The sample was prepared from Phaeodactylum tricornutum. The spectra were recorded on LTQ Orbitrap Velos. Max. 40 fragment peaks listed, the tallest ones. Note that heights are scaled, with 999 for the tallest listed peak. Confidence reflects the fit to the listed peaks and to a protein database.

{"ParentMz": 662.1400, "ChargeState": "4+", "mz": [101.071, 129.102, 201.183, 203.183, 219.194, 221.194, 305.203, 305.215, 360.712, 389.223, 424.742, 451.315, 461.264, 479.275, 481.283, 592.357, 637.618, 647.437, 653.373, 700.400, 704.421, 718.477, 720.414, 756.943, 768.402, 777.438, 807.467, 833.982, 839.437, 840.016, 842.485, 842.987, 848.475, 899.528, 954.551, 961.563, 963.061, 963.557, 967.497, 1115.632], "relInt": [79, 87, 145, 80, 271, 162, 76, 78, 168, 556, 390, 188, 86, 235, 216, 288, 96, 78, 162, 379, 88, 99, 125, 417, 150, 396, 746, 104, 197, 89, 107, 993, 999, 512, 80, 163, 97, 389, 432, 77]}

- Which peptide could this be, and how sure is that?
  [iTRAQ8plex]-SSLQGAIATLK[iTRAQ8plex]GAADK[iTRAQ8plex]SD
Estimated probability: 99%

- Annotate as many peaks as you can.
  b6+ = 848.475, y11++ = 842.987, y10++ = 807.467, y12++ = 899.528, y7+ = 967.497, y9++ = 756.943, b5+ = 777.438, y14++ = 963.557, y8++ = 700.400, b3+ = 592.357, b2+ = 479.275, y5+ = 839.437, b7+ = 961.563, y3+ = 653.373, y4+ = 768.402, b4+ = 720.414, y11-H2O++ = 833.982, ATLK[iTRAQ8plex] internal = 718.477, b11++ = 840.016, b2-H2O+ = 461.264, y14-H2O++ = 954.551, imm Q = 101.071, tag ion = 305.215, TLK[iTRAQ8plex] internal = 647.437, b9-H2O+ = 1115.632

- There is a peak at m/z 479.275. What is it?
  The peak at m/z 479.275 is b2+: the first 2 residues (SS), charge 1+.

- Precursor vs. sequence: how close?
  Since the calculated m/z is 662.1364, the error works out to +5.5 ppm.